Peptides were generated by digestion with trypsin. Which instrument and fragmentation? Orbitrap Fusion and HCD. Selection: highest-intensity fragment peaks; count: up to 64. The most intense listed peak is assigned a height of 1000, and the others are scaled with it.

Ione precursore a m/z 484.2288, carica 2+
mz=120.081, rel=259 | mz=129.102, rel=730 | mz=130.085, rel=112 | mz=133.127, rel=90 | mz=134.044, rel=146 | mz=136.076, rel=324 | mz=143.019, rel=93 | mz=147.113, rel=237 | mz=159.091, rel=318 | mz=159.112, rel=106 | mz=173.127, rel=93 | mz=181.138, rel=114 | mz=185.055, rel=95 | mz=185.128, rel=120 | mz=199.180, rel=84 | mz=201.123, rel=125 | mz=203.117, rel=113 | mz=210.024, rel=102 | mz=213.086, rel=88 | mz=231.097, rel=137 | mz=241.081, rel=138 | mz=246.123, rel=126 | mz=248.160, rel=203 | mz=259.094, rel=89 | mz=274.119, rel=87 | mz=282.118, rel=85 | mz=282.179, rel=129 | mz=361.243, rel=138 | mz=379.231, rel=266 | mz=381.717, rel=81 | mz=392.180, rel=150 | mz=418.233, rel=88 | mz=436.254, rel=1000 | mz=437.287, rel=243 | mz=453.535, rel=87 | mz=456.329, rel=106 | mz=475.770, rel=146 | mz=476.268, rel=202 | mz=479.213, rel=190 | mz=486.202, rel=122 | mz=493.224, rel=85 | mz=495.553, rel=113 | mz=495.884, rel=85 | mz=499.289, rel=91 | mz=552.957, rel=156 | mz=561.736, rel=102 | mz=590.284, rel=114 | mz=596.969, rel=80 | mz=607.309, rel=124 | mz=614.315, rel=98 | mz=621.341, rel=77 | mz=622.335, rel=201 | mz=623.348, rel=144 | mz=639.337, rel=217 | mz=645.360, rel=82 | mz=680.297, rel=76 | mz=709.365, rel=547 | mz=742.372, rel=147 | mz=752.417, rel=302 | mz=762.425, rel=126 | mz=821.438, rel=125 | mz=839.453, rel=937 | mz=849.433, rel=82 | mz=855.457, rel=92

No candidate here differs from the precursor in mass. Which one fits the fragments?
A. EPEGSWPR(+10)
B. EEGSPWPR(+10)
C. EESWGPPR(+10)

Answer: C (EESWGPPR(+10)). Matched b and y ions per candidate: 2 for A, 4 for B and 7 for C.

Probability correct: 99%
Assigned peaks:
ion	m/z
Imm-W	159.091
y1+	185.128
a2+	231.097
b2-H2O+	241.081
b2+	259.094
y2+	282.179
y3+	379.231
y4+	436.254
y5+	622.335
y6+	709.365